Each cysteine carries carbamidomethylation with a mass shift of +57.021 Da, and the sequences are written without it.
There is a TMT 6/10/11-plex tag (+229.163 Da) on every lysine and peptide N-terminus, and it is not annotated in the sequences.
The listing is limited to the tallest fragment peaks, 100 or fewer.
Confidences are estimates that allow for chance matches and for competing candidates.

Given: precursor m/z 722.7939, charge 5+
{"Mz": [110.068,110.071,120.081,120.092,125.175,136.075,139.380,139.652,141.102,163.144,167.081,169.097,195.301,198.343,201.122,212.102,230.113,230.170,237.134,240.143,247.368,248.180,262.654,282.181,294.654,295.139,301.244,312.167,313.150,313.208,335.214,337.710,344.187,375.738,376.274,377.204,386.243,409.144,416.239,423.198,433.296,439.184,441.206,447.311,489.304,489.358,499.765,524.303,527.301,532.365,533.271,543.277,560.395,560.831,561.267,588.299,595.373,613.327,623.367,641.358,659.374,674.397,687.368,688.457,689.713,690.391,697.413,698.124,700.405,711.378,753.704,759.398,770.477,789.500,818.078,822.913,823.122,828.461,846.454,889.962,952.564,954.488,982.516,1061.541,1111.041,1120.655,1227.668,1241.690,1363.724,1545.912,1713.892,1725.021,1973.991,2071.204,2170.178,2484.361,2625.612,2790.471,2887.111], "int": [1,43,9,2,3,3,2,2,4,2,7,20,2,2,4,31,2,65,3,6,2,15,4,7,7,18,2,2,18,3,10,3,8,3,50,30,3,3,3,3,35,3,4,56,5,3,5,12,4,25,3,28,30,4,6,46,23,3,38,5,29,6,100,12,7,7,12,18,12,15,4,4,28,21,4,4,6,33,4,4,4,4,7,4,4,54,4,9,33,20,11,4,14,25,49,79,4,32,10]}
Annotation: [(110.071, "H immonium"), (136.075, "Y immonium"), (230.170, "intact tag"), (282.181, "int PAI"), (295.139, "int PNT-H2O"), (313.150, "int PNT"), (376.274, "y1"), (377.204, "b1"), (441.206, "int PNTQ"), (447.311, "y2"), (524.303, "b3-CH4SO"), (560.395, "y3"), (560.831, "y8++"), (561.267, "int PAYTQ"), (588.299, "b3"), (623.367, "b4-CH4SO"), (659.374, "a4"), (687.368, "b4"), (688.457, "y4"), (770.477, "int PAIMK"), (789.500, "y5"), (828.461, "y18+++"), (952.564, "y6"), (1120.655, "y8"), (1713.892, "y13")]
Top candidate: M(ox)PNVPNTQPAIMKPTEEHPAYTQIAK
Est. probability: 0.90
Alternatives: none
Modified residues: oxidation on M1 | Precursor mass error: +0.8 ppm | Cleavages seen: 12 of 25 | From protein: Secretory carrier-associated membrane protein 1 (SCAMP1, O15126) | Protein positions: 53-78

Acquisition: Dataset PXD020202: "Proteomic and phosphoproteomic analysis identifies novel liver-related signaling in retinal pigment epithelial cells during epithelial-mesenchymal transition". Source species: Homo sapiens. Recorded for this sample: strain: hiPSC-derived retinal pigment epithelium (from IMR-90 fibroblast iPSCs); material: cells. Proteolysis was carried out with trypsin. Mass spectrometer: Q Exactive. The software merged each recognised isotope cluster into one peak at charge 1.